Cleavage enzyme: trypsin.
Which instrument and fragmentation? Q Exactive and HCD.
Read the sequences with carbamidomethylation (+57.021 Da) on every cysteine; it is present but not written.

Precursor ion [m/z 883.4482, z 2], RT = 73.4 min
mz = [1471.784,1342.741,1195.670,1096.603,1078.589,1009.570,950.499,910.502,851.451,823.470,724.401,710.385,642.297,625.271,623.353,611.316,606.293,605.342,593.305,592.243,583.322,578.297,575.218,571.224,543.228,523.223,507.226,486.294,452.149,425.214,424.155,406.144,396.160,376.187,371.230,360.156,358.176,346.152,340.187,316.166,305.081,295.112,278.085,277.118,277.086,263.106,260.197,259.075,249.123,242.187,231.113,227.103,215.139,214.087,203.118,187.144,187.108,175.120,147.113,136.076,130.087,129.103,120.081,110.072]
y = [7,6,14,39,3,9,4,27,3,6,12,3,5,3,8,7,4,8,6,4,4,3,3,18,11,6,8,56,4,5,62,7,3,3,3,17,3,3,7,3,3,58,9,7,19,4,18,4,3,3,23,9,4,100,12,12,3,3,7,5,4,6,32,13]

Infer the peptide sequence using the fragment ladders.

Precursor: m/z 883.4482; charge: 2+; neutral mass: 1764.882 Da.

From the C-terminus, the y series, with water plus one proton (19.018) as its origin:
y1 147.113: +128.095 = K
y2 260.197: +113.084 = L/I
y4 486.294: +226.097 = perhaps E + P (order unknown)
y5 623.353: +137.059 = H
y6 724.401: +101.048 = T
y7 823.470: +99.069 = V
y8 910.502: +87.032 = S
y9 1009.570: +99.068 = V
y10 1096.603: +87.033 = S
y11 1195.670: +99.067 = V
y12 1342.741: +147.071 = F
y13 1471.784: +129.043 = E
From the last y ion up to MH+: 294.11 = perhaps F + M(+15.99), or M + Y (order unknown)

Beginning at a proton (1.007), read the b ions from the N-terminus:
b2 295.112: +294.105 = perhaps F + M(+15.99), or M + Y (order unknown)
b3 424.155: +129.043 = E
b4 571.224: +147.069 = F

Sequence with mass gaps: [294.105]EFVSVSVTH[226.097]LK. Any L could be I.

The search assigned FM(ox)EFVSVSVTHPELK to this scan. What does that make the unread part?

FM(ox) weighs 294.104, for the gap of 294.105.
PE weighs 226.095, for the gap of 226.097.
Whole peptide: calculated 1764.876 Da, measured 1764.882.

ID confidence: 0.99
Ions assigned: 110.072 imm(H), 120.081 imm(F), 129.103 y1-H2O, 130.087 y1-NH3, 147.113 y1, 187.108 int. VS, 227.103 int. PE, 231.113 b2-CH4SO, 242.187 y2-H2O, 249.123 int. EF-CO, 259.075 int. M(ox)E-H2O, 260.197 y2, 277.086 int. M(ox)E, 277.118 int. EF, 295.112 b2, 340.187 int. PEL, 358.176 int. EFV-H2O, 360.156 b3-CH4SO, 371.230 y3-H2O, 376.187 int. EFV, 396.160 a3, 406.144 b3-H2O, 424.155 b3, 425.214 int. SVTH, 486.294 y4, 507.226 b4-CH4SO, 523.223 int. M(ox)EFV, 543.228 a4, 571.224 b4, 605.342 y5-H2O, 606.293 b5-CH4SO, 623.353 y5, 724.401 y6, 823.470 y7, 851.451 precursor-CH4SO^2, 910.502 y8, 1009.570 y9, 1078.589 y10-H2O, 1096.603 y10, 1195.670 y11, 1342.741 y12, 1471.784 y13